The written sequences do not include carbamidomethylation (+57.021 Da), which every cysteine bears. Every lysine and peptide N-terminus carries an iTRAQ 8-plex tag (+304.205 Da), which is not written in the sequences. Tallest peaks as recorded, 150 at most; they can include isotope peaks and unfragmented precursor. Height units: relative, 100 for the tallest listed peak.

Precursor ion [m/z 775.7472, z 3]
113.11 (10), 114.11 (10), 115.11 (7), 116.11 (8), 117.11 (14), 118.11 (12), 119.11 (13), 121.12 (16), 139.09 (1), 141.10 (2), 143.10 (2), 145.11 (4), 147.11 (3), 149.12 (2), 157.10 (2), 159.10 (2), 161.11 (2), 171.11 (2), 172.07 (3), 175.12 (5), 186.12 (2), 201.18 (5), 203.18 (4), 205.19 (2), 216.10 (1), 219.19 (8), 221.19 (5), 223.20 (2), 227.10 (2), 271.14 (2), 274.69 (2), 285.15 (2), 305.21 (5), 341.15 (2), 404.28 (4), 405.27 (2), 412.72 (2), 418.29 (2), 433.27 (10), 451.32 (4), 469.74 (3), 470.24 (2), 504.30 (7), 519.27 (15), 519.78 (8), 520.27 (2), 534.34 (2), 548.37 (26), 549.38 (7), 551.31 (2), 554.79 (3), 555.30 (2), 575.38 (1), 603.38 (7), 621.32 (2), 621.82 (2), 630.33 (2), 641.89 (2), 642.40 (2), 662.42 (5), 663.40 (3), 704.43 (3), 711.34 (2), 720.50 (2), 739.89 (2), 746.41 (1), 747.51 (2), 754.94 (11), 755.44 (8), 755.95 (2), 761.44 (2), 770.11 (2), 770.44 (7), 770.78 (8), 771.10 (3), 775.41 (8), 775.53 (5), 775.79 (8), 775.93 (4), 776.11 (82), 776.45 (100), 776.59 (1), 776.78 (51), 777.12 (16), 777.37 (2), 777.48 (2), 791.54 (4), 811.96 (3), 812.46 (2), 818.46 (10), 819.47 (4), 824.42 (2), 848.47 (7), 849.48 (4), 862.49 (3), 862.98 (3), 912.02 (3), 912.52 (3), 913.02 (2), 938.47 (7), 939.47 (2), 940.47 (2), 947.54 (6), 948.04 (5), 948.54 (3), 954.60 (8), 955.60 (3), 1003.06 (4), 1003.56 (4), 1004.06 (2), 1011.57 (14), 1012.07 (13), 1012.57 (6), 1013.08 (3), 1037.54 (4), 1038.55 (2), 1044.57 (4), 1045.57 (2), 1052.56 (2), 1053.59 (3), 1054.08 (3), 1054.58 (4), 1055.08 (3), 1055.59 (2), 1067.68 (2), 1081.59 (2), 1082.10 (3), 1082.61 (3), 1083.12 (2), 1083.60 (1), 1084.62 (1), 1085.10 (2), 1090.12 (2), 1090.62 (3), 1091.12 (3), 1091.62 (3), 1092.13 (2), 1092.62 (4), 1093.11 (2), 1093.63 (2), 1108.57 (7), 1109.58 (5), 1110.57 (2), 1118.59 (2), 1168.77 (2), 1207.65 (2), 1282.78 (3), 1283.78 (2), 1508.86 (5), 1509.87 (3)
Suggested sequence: VM(+15.99)CLNVAVGNVGQDPK
Confidence in the match: very likely
Competing matches: none
Modifications: oxidation on M2
Formula: C85[13C]14H169N27[15N]2O30S2
Monoisotopic mass: 2324.2442 Da
Precursor mass error: -10.5 ppm
Share of listed intensity explained: 25%
Bonds covered: 13 of 15
Taxon: Phaeodactylum tricornutum
Order taken from the database: G9-N10, G12-Q13
Fragment annotation: 548.37 is y2; 121.12 is tag reporter; 117.11 is tag reporter; 119.11 is tag reporter; 118.11 is tag reporter; 113.11 is tag reporter; 114.11 is tag reporter; 116.11 is tag reporter; 938.47 is b5; 848.47 is y5; 115.11 is tag reporter; 1108.57 is b7; 549.38 is y2 13C; 947.54 is y6; 305.21 is whole tag; 1109.58 is b7 13C; 1037.54 is b6; 1044.57 is y7-NH3; 849.48 is y5 13C; 404.28 is b1; 451.32 is y1; 948.54 is y6 13C; 663.40 is y3; 285.15 is int(NVA); 939.47 is b5 13C; 271.14 is int(VGN); 824.42 is b4; 1045.57 is y7-NH3 13C; 341.15 is int(QDP); 274.69 is y2(2+); 940.47 is b5 13C2; 1207.65 is b8; 551.31 is b2; 1038.55 is b6 13C; 711.34 is b3; 1118.59 is y8

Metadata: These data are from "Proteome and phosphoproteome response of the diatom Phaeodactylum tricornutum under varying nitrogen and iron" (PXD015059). Sample species: Phaeodactylum tricornutum. Conditions of this sample: material: cells. Enzyme used for proteolysis: trypsin. Instrument = LTQ Orbitrap Velos.